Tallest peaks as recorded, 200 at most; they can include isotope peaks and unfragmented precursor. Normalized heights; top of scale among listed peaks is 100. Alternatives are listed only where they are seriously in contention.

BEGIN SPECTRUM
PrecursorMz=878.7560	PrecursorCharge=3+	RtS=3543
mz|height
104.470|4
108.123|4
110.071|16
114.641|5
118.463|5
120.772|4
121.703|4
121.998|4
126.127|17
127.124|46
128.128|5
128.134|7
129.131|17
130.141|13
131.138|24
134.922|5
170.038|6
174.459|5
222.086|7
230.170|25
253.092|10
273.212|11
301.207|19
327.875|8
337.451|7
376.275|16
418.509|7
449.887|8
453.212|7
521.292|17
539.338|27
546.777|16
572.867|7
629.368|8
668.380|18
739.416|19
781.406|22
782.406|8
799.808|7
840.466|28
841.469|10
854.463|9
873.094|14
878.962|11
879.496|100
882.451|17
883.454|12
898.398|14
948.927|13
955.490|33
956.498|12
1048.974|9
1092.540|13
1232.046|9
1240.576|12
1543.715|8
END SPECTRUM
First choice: (tmt)-AYGPYTVTNC(cam)GEHDTAEYK(tmt) (near certain, 99%)
Calculated mass: 2633.2474 Da
Mass error: -0.5 ppm
Bonds covered: 11 of 18
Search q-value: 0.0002
Organism: Felis catus
Neutral mass: 2633.246 Da
Order not shown by the fragments: Y2-G3, P4-Y5, V7-E12
Explained peaks: {"110.071": "imm H", "126.127": "tag reporter", "127.124": "tag reporter", "128.128": "tag reporter", "128.134": "tag reporter", "129.131": "tag reporter", "130.141": "tag reporter", "131.138": "tag reporter", "230.170": "cleaved tag", "253.092": "HD internal", "273.212": "a1", "301.207": "b1", "376.275": "y1", "521.292": "b3", "539.338": "y2", "546.777": "y7 2+", "668.380": "y3", "739.416": "y4", "781.406": "b5", "782.406": "b5 iso1", "840.466": "y5", "841.469": "y5 iso1", "854.463": "a6", "882.451": "b6", "883.454": "b6 iso1", "955.490": "y6", "956.498": "y6 iso1", "1048.974": "y16-NH3 2+", "1092.540": "y7"}

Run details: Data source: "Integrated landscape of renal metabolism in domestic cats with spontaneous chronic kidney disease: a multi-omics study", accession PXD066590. The sample is from Felis catus. Sample conditions: material: kidney cortex. Protein cleavage by trypsin. The instrument in this experiment was Orbitrap Fusion Lumos.